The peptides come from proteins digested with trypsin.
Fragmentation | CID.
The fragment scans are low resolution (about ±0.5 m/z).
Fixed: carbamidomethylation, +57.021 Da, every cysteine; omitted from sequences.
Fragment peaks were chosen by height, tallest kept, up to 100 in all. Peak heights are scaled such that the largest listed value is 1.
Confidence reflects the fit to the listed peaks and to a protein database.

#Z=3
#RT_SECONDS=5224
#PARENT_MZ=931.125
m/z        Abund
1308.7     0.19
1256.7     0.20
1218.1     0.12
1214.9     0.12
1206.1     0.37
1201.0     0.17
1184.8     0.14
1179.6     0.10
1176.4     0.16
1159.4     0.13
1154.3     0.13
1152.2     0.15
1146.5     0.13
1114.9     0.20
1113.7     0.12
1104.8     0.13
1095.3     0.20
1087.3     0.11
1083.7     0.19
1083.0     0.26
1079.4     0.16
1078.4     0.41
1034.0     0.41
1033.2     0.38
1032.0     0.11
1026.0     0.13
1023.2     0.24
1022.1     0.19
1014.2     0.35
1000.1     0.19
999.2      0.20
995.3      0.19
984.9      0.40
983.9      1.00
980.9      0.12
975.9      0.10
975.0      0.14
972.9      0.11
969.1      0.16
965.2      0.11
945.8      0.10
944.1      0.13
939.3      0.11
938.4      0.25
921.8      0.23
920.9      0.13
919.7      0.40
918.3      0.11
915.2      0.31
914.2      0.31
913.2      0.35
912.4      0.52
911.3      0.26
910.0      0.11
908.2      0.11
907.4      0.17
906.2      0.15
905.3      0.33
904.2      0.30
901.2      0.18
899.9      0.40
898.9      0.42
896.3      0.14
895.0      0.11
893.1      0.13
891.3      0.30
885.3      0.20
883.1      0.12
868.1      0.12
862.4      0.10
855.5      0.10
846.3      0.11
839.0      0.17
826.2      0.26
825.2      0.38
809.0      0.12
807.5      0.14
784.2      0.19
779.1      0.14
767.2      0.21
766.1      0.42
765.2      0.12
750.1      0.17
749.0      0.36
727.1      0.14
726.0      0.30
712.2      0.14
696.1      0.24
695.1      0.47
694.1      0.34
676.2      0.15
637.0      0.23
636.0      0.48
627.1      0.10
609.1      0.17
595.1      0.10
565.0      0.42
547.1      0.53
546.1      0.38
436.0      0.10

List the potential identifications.
LDLDGLVVIGGDDSNTNACLLAENFR
How sure: 85%
Not ruled out: LDLDGIVVIGGDDSNTNACLLAENFR [15%]
The sequence fits with Ile and with Leu.

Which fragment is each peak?
436.0,y3
565.0,y4
636.0,y5
749.0,y6
898.9,y16(2+)
983.9,y18(2+)
1033.2,y19(2+)
1083.0,y20(2+)
627.1,b6
726.0,b7
825.2,b8
938.4,b9
995.3,b10
885.3,b18(2+)
965.2,b19(2+)
1078.4,b21(2+)
1022.1,y8 or b20(2+)
637.0,y5 isotope
727.1,b7 isotope
750.1,y6 isotope
826.2,b8 isotope
939.3,b9 isotope

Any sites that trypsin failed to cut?
No, none.

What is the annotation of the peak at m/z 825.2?
m/z 825.2 is assigned as b8, that is, the first 8 residues (LDLDGLVV), charge 1+.